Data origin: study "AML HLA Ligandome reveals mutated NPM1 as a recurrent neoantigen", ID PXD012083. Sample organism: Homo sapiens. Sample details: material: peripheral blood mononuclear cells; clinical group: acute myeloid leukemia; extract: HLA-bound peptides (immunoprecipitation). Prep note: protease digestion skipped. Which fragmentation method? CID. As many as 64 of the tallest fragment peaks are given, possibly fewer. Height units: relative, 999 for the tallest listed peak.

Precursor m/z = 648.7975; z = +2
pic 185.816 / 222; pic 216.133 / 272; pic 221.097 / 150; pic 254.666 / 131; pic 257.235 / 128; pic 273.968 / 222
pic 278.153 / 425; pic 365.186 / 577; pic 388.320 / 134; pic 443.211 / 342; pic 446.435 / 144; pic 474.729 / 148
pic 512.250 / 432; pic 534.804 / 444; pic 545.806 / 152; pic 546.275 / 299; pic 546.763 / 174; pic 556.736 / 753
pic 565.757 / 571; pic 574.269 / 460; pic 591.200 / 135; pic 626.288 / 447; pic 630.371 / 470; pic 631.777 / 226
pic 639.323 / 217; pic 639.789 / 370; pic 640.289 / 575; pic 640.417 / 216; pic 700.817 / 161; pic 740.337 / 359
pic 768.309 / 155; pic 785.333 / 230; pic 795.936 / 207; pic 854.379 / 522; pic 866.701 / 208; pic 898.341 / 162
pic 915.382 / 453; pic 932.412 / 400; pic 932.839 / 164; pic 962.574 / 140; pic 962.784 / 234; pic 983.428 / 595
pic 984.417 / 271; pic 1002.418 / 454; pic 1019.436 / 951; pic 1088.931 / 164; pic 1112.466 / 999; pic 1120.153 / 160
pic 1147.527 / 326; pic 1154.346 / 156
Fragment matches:
| m/z | ion |
|---|---|
| 216.133 | int. SK |
| 278.153 | y2 |
| 365.186 | y3 |
| 443.211 | b4 |
| 512.250 | y4 |
| 556.736 | y9^2 |
| 565.757 | b10-NH3^2 |
| 574.269 | b10^2 |
| 626.288 | y5 |
| 639.789 | parent-H2O^2 |
| 640.289 | parent-NH3^2 |
| 740.337 | y6 |
| 768.309 | b7-NH3 |
| 785.333 | b7 |
| 854.379 | y7 |
| 915.382 | b8-NH3 |
| 932.412 | b8 |
| 983.428 | y8 |
| 1002.418 | b9-NH3 |
| 1019.436 | b9 |
| 1112.466 | y9 |
| 1147.527 | b10 |
Call: AIEENNNFSKM
Match probability: 0.70
Also possible: ALEENNNFSKM [0.30]
Measured neutral mass: 1295.580 Da